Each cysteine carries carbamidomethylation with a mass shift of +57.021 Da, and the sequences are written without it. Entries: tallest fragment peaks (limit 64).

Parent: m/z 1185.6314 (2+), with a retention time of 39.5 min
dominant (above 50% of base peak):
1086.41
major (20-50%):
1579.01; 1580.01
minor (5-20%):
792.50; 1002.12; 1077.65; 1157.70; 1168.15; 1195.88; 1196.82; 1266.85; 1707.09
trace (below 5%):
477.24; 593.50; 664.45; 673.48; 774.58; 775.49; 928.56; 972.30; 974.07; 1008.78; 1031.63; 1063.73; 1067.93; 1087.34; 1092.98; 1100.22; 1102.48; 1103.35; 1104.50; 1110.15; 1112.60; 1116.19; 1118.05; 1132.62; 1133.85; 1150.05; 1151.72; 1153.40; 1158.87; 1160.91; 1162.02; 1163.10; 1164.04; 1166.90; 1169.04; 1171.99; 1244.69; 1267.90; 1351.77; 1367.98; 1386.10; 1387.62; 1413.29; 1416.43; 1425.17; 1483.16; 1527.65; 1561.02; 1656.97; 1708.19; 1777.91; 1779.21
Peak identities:
673.48,y6
1195.88,y12
1266.85,y13 +A
1367.98,y14 +T
1579.01,y17 +PGG
1707.09,y18 +Q
1002.12,y22++
1086.41,y24++ +PA
593.50,b7
664.45,b8 +A
792.50,b9 +Q
1104.50,b13
1561.02,y17-H2O
774.58,b9-H2O
1157.70,b14-H2O
1158.87,b14-H2O iso1
1196.82,y12 iso1
1267.90,y13 iso1
1580.01,y17 iso1
1708.19,y18 iso1
Proposed sequence: AQPAGPAAQPGGTAPGLAALQALGER (very likely)
PTMs: none | Molecular formula: C102H168N32O33 | Error: +1.3 ppm | Backbone bonds with an ion: 9 of 25 | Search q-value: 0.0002 | Protein match: Filensin (Bfsp1, A2AMT1) | Location: 18-43 | Measured neutral mass: 2369.248 Da

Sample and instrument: Sample source (organism): Mus musculus. The sample was digested using trypsin. Acquisition was done on LTQ Orbitrap Velos. Fragment m/z values are accurate only to about 0.5.